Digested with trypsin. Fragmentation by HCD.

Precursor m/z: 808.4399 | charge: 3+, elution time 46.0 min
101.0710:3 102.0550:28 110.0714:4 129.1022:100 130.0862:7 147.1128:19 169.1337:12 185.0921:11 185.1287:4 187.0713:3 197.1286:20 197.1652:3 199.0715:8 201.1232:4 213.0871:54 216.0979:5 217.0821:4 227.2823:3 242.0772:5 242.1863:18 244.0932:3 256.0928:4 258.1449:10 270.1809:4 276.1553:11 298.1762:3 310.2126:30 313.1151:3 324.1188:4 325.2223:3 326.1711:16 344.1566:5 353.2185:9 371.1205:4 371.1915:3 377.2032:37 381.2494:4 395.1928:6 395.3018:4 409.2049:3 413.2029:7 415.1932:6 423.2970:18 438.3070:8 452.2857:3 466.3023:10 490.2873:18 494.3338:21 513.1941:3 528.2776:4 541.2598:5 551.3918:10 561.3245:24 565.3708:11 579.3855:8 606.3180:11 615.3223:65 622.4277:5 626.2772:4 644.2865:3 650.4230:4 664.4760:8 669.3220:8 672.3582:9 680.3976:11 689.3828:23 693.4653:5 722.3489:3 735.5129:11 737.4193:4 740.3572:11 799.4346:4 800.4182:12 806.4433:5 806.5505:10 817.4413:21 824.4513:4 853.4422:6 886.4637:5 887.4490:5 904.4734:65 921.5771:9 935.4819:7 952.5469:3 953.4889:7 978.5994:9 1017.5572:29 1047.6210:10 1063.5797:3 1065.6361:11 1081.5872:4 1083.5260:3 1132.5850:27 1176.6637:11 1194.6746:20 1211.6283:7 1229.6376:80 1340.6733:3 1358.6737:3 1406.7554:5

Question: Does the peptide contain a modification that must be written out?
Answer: Nope.

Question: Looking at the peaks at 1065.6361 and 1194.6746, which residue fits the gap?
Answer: The gap comes to 129.0385. The residue that fits is glutamate (E), residue mass 129.0426.

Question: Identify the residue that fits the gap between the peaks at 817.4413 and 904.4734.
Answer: With a residue mass of 87.0320, serine (S) matches the gap of 87.0321.

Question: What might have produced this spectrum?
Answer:
1) IKPVILAADGSEPDLSQQALTEK 99%

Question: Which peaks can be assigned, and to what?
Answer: {"y1+": 147.1128, "y2+": 276.1553, "y3+": 377.2032, "y4+": 490.2873, "y5+": 561.3245, "y6+": 689.3828, "y7+": 817.4413, "y8+": 904.4734, "y9+": 1017.5572, "y10+": 1132.5850, "y11+": 1229.6376, "y11++": 615.3223, "y12+": 1358.6737, "b2+": 242.1863, "b4+": 438.3070, "b5+": 551.3918, "b6+": 664.4760, "b7+": 735.5129, "b8+": 806.5505, "b9+": 921.5771, "b10+": 978.5994, "b11+": 1065.6361, "b12+": 1194.6746, "b14+": 1406.7554, "y1-H2O+": 129.1022, "y1-NH3+": 130.0862, "y2-H2O+": 258.1449, "y6-NH3+": 672.3582, "y7-H2O+": 799.4346, "y7-NH3+": 800.4182, "y8-H2O+": 886.4637, "y8-NH3+": 887.4490, "y11-H2O+": 1211.6283, "y11-H2O++": 606.3180, "y12-H2O+": 1340.6733, "b9-H2O++": 452.2857, "b11-H2O+": 1047.6210, "b12-H2O+": 1176.6637, "internal PV-CO": 169.1337, "internal PD-CO": 185.0921, "internal LA": 185.1287, "internal AD": 187.0713, "internal PV": 197.1286, "internal SE-H2O": 199.0715, "internal LS": 201.1232, "internal PD": 213.0871, "internal SQ": 216.0979, "internal SE": 217.0821, "internal ADG": 244.0932, "internal PVI": 310.2126, "internal KPV": 325.2223, "internal PDL": 326.1711, "internal SQQ": 344.1566, "internal LAAD": 371.1915, "internal PDLS": 413.2029, "internal SQQA": 415.1932, "internal PVIL": 423.2970, "internal PVILA": 494.3338, "internal PDLSQ": 541.2598, "internal PVILAA": 565.3708, "internal PDLSQQ": 669.3220, "immonium Q": 101.0710, "immonium E": 102.0550}

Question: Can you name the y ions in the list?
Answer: y1, y2, y3, y4, y5, y6, y7, y8, y9, y10, y11 and y12.

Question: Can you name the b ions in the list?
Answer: b2, b4, b5, b6, b7, b8, b9, b10, b11, b12 and b14.

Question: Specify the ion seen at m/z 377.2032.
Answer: The peak at m/z 377.2032 is y3+: the last 3 residues (TEK), charge 1+.

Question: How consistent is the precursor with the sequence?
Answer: The expected m/z is 808.4391, making the error +1.0 ppm.